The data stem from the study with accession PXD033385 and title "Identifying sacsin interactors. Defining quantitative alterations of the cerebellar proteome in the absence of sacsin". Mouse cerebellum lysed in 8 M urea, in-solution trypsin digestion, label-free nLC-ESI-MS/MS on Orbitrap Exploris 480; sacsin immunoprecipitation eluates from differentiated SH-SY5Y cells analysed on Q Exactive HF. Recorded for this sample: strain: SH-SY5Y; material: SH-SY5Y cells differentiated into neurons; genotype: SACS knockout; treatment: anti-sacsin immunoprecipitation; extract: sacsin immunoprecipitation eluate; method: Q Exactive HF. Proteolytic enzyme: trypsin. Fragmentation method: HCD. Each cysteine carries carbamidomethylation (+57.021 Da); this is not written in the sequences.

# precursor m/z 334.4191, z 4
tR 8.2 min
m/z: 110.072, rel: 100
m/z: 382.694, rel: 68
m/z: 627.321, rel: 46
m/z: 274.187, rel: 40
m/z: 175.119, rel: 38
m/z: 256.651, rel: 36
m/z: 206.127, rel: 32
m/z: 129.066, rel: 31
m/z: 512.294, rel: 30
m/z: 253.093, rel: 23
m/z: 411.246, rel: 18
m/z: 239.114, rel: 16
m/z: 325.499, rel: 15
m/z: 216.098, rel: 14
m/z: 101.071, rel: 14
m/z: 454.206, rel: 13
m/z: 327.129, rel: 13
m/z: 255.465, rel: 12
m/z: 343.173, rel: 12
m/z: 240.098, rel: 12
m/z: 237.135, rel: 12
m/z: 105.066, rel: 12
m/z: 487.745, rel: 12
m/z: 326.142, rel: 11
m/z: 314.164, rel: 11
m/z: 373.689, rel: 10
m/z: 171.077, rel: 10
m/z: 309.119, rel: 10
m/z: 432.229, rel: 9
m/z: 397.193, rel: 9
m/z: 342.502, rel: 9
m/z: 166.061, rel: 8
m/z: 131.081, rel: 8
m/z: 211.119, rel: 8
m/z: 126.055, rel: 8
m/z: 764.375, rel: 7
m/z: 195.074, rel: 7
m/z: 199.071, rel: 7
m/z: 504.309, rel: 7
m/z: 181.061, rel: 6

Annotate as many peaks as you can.
y1+ (175.119) | y2+ (274.187) | y3+ (411.246) | y3++ (206.127) | y4+ (512.294) | y4++ (256.651) | y5+ (627.321) | y5++ (314.164) | y6+ (764.375) | y6++ (382.694) | y6+++ (255.465) | y7++ (432.229) | y6-H2O++ (373.689) | y8-NH3++ (487.745) | b2-H2O+ (239.114) | b2-NH3+ (240.098) | b3-H2O+ (326.142) | b3-NH3+ (327.129) | b4-H2O+ (454.206) | a1+ (101.071) | internal QS (216.098) | internal VH (237.135) | internal HD (253.093) | immonium H (110.072)

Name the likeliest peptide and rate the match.
QQSQVHDTHVR, near certain, 99%

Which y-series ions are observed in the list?
y1, y2, y3, y4, y5, y6 and y7.

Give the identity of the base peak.
The ion immonium H gives the peak at m/z 110.072; it corresponds to the immonium ion of histidine.